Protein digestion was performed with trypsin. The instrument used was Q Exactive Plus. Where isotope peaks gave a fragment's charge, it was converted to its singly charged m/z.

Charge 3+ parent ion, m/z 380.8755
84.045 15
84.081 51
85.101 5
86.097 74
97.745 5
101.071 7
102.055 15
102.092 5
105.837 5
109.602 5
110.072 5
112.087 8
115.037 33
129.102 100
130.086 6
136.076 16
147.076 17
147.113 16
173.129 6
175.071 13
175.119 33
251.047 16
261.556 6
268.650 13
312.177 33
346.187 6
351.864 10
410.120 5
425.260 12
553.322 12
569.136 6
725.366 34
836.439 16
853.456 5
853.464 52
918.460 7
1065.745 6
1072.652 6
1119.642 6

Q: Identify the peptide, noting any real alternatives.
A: SSLKGDQLHR
Posterior probability: 99%

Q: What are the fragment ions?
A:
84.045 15 Imm-Q-NH3
84.081 51 Imm-K-NH3
85.101 5 ?
86.097 74 Imm-L/I
97.745 5 ?
101.071 7 Imm-Q
102.055 15 ?
102.092 5 ?
105.837 5 ?
109.602 5 ?
110.072 5 Imm-H
112.087 8 Imm-R-NH3
115.037 33 ?
129.102 100 ?
130.086 6 ?
136.076 16 ?
147.076 17 a2
147.113 16 ?
173.129 6 ?
175.071 13 b2
175.119 33 y1
251.047 16 ?
261.556 6 ?
268.650 13 y4-NH3 2+
312.177 33 y2
346.187 6 ?
351.864 10 y9 3+
410.120 5 ?
425.260 12 y3
553.322 12 y4
569.136 6 ?
725.366 34 y6
836.439 16 y7-NH3
853.456 5 ?
853.464 52 y7
918.460 7 ?
1065.745 6 ?
1072.652 6 ?
1119.642 6 ?